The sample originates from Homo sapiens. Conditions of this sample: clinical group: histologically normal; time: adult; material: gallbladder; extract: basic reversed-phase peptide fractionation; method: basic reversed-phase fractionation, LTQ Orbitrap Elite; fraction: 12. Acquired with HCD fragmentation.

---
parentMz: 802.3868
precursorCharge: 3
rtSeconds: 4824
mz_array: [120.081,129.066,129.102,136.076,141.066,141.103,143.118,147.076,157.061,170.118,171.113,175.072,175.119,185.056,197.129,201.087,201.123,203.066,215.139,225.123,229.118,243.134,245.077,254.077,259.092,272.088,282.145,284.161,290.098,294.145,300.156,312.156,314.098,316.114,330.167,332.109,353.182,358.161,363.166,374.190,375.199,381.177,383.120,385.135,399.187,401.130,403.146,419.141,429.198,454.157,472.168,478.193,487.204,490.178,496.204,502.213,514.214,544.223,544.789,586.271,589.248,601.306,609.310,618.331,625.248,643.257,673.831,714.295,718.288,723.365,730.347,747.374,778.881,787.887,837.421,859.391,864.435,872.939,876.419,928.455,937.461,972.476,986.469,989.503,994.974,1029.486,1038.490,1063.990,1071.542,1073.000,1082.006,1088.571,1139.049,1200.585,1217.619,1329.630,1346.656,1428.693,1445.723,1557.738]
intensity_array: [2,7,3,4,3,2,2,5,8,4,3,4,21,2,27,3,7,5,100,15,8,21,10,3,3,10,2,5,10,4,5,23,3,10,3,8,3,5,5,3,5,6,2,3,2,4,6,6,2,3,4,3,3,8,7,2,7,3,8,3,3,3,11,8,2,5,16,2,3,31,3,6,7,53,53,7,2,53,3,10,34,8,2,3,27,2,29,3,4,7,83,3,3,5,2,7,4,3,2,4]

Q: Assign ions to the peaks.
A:
y1	175.119
y3	375.199
y5	618.331
y6	747.374
y6^2+	374.190
y7	876.419
y8	989.503
y9	1088.571
y9^2+	544.789
y10	1217.619
y10^2+	609.310
y11	1346.656
y11^2+	673.831
y12	1445.723
y12^2+	723.365
y13^2+	787.887
y14^2+	837.421
y15^2+	872.939
y16^2+	937.461
y17^2+	994.974
y18^2+	1038.490
y19^2+	1082.006
b2	243.134
b3	330.167
y5-NH3	601.306
y6-NH3	730.347
y7-NH3	859.391
y8-NH3	972.476
y9-NH3	1071.542
y10-NH3	1200.585
y11-NH3	1329.630
y12-NH3	1428.693
y13-NH3	1557.738
y13-H2O^2+	778.881
y16-H2O^2+	928.455
y17-NH3^2+	986.469
y18-H2O^2+	1029.486
y19-H2O^2+	1073.000
b2-H2O	225.123
b3-H2O	312.156
b4-H2O	399.187
b5-H2O	514.214
b6-H2O	643.257
b7-H2O	714.295
a2	215.139
internal-AV-CO	143.118
internal-SS-CO	147.076
internal-SS-H2O	157.061
internal-AV	171.113
internal-SS	175.072
internal-SD-H2O	185.056
internal-EA	201.087
internal-LS	201.123
internal-SD	203.066
internal-VE	229.118
internal-DE	245.077
internal-EE	259.092
internal-SSD-H2O	272.088
internal-EAV-H2O	282.145
internal-SSD	290.098
internal-EAV	300.156
internal-SDE-H2O	314.098
internal-DEA	316.114
internal-SDE	332.109
internal-EVE	358.161
internal-SDEA	403.146
internal-SSDE	419.141
internal-EAVE	429.198
internal-EVEE	487.204

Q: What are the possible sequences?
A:
#1 ELSSDEAVEVEEVIEESRAER, 0.99

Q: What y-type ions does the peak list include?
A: y1, y3, y5, y6, y7, y8, y9, y10, y11, y12, y13, y14, y15, y16, y17, y18 and y19.

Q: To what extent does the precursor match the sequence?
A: Computed m/z 802.3820, giving +6.0 ppm error.

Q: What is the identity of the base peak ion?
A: The annotation at m/z 215.139 is a2, which stands for the first 2 residues (EL), charge 1+, minus CO.

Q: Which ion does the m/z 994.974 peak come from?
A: Peak at m/z 994.974, assigned y17^2+: the last 17 residues (DEAVEVEEVIEESRAER), charge 2+.